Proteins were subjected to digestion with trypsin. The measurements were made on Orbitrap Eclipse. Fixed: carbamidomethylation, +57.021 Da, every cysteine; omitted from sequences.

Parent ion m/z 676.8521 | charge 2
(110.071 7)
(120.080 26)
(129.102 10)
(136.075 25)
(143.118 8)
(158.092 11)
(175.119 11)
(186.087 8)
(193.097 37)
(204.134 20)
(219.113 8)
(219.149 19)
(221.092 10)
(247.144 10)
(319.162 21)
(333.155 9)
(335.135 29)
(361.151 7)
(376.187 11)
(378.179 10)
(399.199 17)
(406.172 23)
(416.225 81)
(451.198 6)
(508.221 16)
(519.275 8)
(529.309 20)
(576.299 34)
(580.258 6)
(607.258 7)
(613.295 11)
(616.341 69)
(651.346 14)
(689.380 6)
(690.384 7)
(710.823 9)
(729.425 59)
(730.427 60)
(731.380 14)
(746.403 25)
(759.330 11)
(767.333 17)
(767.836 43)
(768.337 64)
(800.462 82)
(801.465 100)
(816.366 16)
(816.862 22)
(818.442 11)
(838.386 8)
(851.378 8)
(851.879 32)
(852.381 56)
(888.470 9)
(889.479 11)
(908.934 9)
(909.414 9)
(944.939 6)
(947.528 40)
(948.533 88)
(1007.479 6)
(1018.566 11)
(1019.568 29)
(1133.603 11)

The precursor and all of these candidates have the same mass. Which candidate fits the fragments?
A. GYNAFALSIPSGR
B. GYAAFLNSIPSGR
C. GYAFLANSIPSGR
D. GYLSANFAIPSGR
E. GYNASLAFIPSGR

Chosen: A (GYNAFALSIPSGR).

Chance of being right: 99%
Peak assignments: 800.46 [y8], 416.23 [y4], 616.34 [y6], 729.43 [y7], 947.53 [y9], 193.10 [a2], 335.14 [b3], 120.08 [immonium F], 136.08 [immonium Y], 406.17 [b4], 529.31 [y5], 399.20 [y4-NH3], 1018.57 [y10], 175.12 [y1], 158.09 [y1-NH3], 378.18 [a4], 221.09 [b2], 333.16 [int(NAF)]